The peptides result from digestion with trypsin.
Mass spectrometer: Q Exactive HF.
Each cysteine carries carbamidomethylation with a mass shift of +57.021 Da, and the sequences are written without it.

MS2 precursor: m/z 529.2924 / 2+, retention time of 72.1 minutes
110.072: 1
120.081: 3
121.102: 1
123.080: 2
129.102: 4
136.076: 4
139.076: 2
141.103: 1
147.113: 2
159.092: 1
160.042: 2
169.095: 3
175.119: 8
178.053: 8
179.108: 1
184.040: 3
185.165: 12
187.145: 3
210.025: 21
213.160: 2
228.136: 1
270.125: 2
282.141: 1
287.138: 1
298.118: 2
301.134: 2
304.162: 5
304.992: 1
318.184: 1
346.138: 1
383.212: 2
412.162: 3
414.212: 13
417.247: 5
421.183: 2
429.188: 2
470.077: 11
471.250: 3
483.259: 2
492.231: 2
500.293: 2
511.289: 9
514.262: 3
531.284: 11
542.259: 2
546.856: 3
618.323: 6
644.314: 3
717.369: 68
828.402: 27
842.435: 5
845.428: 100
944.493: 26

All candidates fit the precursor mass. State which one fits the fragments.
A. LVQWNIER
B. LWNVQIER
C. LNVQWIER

A, peptide LVQWNIER. b and y ions that find a matching peak: 8 for A, 5 for B and 5 for C.

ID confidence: secure, 99%
Labelled peaks: [(159.092, "imm(W)"), (175.119, "y1"), (185.165, "a2"), (213.160, "b2"), (228.136, "int VQ"), (287.138, "y2-17"), (304.162, "y2"), (414.212, "y6-18^2"), (417.247, "y3"), (429.188, "int QWN"), (514.262, "y4-17"), (531.284, "y4"), (717.369, "y5"), (828.402, "y6-17"), (845.428, "y6"), (944.493, "y7")]